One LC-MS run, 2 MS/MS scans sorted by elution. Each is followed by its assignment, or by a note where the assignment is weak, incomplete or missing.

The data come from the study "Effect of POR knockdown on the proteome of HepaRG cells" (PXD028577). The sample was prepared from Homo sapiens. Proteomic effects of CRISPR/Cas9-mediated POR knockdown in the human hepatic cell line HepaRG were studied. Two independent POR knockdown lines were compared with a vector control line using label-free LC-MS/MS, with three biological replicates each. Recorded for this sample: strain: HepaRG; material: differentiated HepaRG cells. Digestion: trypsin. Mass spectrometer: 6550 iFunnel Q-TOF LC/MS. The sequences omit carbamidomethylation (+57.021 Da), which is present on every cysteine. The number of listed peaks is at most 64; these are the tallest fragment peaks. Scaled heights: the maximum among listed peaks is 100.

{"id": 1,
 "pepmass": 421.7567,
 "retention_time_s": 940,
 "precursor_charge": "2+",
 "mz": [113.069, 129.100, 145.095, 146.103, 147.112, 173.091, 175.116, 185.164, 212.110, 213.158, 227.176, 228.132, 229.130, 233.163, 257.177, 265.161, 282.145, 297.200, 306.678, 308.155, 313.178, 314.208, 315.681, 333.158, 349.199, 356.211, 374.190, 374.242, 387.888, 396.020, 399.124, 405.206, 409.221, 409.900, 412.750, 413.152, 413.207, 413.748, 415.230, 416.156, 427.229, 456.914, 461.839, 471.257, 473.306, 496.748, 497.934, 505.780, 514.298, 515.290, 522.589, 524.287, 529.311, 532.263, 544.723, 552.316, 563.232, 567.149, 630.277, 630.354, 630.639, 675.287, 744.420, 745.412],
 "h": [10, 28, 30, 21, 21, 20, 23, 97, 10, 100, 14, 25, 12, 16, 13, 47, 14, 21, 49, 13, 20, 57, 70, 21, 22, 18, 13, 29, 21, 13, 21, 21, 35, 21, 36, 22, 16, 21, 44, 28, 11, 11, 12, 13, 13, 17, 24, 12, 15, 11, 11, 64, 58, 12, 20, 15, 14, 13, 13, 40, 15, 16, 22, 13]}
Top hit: unknown

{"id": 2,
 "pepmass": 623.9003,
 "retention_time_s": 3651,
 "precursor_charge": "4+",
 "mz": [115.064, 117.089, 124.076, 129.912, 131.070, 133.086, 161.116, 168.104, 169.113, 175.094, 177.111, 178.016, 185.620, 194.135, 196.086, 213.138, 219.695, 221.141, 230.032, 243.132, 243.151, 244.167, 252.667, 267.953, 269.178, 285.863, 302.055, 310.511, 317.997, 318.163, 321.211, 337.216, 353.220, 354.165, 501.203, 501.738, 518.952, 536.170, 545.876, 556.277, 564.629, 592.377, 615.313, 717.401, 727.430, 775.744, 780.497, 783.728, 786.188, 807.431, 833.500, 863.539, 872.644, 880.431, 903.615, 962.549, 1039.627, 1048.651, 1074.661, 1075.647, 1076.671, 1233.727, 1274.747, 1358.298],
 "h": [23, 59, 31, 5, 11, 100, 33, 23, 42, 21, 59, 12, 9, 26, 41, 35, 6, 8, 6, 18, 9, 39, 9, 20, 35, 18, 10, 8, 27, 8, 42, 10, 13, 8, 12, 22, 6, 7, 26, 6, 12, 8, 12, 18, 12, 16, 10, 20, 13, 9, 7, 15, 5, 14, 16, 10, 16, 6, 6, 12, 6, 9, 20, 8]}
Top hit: not identified